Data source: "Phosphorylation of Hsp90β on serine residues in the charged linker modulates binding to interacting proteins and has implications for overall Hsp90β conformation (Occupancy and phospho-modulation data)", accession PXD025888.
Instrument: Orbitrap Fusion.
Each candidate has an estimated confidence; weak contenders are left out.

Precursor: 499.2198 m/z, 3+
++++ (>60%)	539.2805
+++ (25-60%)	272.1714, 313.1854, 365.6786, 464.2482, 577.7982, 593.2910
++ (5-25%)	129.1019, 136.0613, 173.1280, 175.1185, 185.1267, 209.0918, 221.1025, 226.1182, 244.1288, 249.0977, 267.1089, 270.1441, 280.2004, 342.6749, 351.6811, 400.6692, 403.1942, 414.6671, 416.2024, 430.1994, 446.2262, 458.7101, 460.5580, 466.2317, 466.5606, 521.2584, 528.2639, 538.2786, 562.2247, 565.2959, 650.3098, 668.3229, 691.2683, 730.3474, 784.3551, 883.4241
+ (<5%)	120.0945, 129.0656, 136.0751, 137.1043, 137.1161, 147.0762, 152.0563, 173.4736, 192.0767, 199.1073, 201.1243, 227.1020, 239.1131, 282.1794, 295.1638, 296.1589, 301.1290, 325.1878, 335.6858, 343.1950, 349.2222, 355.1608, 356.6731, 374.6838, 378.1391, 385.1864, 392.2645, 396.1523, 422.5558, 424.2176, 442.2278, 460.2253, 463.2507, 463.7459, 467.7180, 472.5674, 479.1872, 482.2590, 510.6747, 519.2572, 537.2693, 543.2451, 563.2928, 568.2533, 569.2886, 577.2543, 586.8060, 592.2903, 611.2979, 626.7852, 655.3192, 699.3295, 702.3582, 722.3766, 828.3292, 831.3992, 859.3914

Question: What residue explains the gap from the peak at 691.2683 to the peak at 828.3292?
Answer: Measured gap 137.0609 versus residue mass 137.0589: a match to histidine (H).

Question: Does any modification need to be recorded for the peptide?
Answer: Yes - a heavy SILAC label on R1, phosphorylation on S3 and a heavy SILAC label on R11.

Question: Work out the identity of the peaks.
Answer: 185.13 (y1), 199.11 (int EP-CO), 209.09 (int EP-H2O), 227.10 (int EP), 239.11 (int EH-CO), 249.10 (int EH-H2O), 267.11 (int EH), 270.14 (y4(2+)), 280.20 (b2), 296.16 (y2-NH3), 313.19 (y2), 349.22 (b3-H3PO4), 355.16 (int PEQ), 365.68 (b6-H3PO4(2+)), 378.14 (int EHE-H2O), 396.15 (int EHE), 403.19 (y6(2+)), 414.67 (b6(2+)), 424.22 (y3-H2O), 430.20 (b7-H3PO4(2+)), 442.23 (y3), 458.71 (y7-H2O(2+)), 464.25 (b4-H3PO4), 466.56 (precursor-H3PO4(3+)), 467.72 (y7(2+)), 479.19 (b7(2+)), 539.28 (y4), 543.25 (b9-H3PO4(2+)), 562.22 (b4), 593.29 (b5-H3PO4), 650.31 (y5-H2O), 668.32 (y5), 691.27 (b5), 730.35 (b6-H3PO4), 828.33 (b6), 859.39 (b7-H3PO4)

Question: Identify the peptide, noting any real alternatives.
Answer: R[Label:13C(6)15N(4)]LS[Phospho]DEHEPEQR[Label:13C(6)15N(4)]
Reliability: 0.99
Alternatives: none found

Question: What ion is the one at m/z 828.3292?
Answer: The signal at m/z 828.3292 corresponds to b6, namely the first 6 residues (RLSDEH), charge 1+.

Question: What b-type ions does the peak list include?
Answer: b2, b4, b5, b6 and b7.